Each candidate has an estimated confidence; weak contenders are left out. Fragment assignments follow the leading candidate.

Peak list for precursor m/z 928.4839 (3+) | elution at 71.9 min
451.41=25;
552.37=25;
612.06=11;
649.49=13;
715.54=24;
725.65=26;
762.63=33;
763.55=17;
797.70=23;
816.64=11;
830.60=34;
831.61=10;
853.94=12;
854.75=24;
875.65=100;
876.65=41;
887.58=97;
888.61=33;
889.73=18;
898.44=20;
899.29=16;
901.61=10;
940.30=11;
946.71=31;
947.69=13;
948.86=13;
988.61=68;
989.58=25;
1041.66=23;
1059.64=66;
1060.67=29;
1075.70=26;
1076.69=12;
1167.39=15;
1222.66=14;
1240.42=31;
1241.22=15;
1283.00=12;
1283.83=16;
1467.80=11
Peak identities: 451.41 -> y1 +K[iTRAQ8plex]; 552.37 -> y2 +T; 715.54 -> y3 +Y; 830.60 -> y4 +D; 887.58 -> y5 +G; 988.61 -> y6 +T; 1059.64 -> y7 +A; 649.49 -> b3 +[iTRAQ8plex]-AC[Carbamidomethyl]L; 762.63 -> b4 +L; 875.65 -> b5 +I; 946.71 -> b6 +A; 1075.70 -> b7 +E; 1222.66 -> b8 +M[Oxidation]; 612.06 -> b8(2+); 1467.80 -> b11 +SSA; 898.44 -> b15(2+); 1167.39 -> b20(2+); 1041.66 -> y7-H2O; 725.65 -> b11-H2O(2+); 797.70 -> b13-H2O(2+); 853.94 -> b14-H2O(2+); 940.30 -> b16-H2O(2+); 763.55 -> b4 iso1; 831.61 -> y4 iso1; 876.65 -> b5 iso1; 888.61 -> y5 iso1; 947.69 -> b6 iso1; 989.58 -> y6 iso1; 1060.67 -> y7 iso1; 1076.69 -> b7 iso1
Match: [iTRAQ8plex]-AC[Carbamidomethyl]LLIAEM[Oxidation]SSAGSLATGDYTK[iTRAQ8plex] (confidence 99%)
Precursor mass error: -1.6 ppm; Backbone bonds with an ion: 14 of 20; From protein: Uridine 5'-monophosphate synthase (Umps, A0ABK0M2N2); Neutral mass: 2782.430 Da; Residues whose order the peaks leave open: A1-L3, S9-A11, G12-L14

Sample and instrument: The material is from Rattus rattus. The sample: material: INS-1E insulinoma cells; strain: INS-1E. Digestion protease: trypsin. Run on LTQ Orbitrap Velos, fragmented with CID. Fragments were measured at unit resolution, so match them within 0.5 m/z.